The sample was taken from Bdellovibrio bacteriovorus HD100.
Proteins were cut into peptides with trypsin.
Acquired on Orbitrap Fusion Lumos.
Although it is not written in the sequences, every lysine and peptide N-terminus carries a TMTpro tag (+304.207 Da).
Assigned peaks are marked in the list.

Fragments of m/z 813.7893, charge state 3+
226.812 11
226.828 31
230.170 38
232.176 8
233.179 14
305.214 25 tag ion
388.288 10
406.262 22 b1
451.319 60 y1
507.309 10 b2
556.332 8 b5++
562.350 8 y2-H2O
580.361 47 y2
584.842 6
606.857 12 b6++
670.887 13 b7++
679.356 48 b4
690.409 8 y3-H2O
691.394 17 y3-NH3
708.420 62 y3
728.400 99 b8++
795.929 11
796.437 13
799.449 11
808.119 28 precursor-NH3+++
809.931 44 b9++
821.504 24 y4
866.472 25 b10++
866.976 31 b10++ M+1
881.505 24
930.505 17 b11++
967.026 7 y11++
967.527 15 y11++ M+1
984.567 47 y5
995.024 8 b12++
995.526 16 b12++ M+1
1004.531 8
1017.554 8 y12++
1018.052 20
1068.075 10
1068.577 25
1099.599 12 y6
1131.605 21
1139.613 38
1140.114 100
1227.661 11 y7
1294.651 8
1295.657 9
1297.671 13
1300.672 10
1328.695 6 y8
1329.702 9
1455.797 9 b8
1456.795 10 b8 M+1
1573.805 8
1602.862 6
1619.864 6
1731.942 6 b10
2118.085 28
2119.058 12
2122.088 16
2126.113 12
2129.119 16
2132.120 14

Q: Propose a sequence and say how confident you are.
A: TTGDKTQDYIQEK 0.99

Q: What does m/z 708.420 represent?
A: m/z: 708.420 | Ion: y3 | Description: the last 3 residues (QEK), charge 1+

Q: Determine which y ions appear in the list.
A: y1, y2, y3, y4, y5, y6, y7, y8, y11 and y12.

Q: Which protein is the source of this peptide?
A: RNA polymerase sigma-54 factor (rpoN, Q6MPK9), residues 311 to 323.

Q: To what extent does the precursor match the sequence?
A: Against the calculated m/z of 813.7898, the error is -0.6 ppm.